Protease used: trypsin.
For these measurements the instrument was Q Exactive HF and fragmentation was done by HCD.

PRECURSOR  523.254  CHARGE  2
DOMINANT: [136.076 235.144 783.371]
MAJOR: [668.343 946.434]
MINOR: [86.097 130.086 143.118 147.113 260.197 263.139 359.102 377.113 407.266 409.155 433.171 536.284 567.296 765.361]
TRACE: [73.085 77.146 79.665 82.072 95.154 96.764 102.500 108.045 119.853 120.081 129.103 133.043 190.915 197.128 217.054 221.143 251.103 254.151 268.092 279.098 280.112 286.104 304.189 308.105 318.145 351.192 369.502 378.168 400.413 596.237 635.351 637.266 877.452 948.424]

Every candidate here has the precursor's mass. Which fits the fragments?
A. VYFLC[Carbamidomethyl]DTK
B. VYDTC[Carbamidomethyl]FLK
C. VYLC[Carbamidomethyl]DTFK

B, namely VYDTC[Carbamidomethyl]FLK.

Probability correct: 0.99
Ions assigned: imm L/I = 86.097; imm F = 120.081; y1-18 = 129.103; y1-17 = 130.086; imm C(cam) = 133.043; imm Y = 136.076; y1 = 147.113; a2 = 235.144; YD-28 internal = 251.103; y2 = 260.197; b2 = 263.139; YD internal = 279.098; C[Carbamidomethyl]F-28 internal = 280.112; C[Carbamidomethyl]F internal = 308.105; DTC[Carbamidomethyl]-18 internal = 359.102; DTC[Carbamidomethyl] internal = 377.113; b3 = 378.168; y3 = 407.266; TC[Carbamidomethyl]F internal = 409.155; y4 = 567.296; y5 = 668.343; y6-18 = 765.361; y6 = 783.371; y7 = 946.434